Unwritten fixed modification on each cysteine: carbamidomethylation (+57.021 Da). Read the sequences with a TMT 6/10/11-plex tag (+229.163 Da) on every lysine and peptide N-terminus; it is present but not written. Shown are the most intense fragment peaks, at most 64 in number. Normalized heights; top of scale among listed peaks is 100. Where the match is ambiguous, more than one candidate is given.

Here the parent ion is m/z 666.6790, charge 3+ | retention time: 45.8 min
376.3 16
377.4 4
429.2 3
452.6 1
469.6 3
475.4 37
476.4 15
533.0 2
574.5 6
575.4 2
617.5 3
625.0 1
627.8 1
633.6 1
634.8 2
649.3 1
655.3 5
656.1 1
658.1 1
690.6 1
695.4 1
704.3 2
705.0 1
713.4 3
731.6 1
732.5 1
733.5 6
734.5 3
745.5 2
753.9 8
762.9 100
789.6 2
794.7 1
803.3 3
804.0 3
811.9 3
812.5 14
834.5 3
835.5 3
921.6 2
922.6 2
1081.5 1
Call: DTSSITSCGDGNVVK, probability 99%
Elemental formula: C76[13C]8H142N20[15N]2O31S
Theoretical neutral mass: 1997.0141 Da
Bonds covered: 6 of 14
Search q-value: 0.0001
Protein match: Nuclear receptor coactivator 3 (NCOA3, Q9Y6Q9)
Neutral mass: 1997.015 Da
Stretches of unproven order: D1-T6, G9-N12
Fragment ions:
- 376.3: y1
- 377.4: y1 isotope
- 475.4: y2
- 476.4: y2 isotope
- 574.5: y3
- 575.4: y3 isotope
- 811.9: b14(2+)
- 834.5: b6
- 921.6: b7
- 1081.5: b8

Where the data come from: Sample source (organism): Homo sapiens. Sample conditions: run type: fraction series; strain: Jurkat; material: cells; health: T-cell acute lymphoblastic leukemia cell line; time: 4 hours; tmt channels: vehicle (DMSO) x3, ALV1 1 µM, ALV2 1 µM; fraction: 17. Protein digestion was performed with trypsin. Peptides were fragmented with CID and the spectra were recorded on Orbitrap Fusion Lumos. Fragment masses are of low resolution, good to about 0.5 m/z.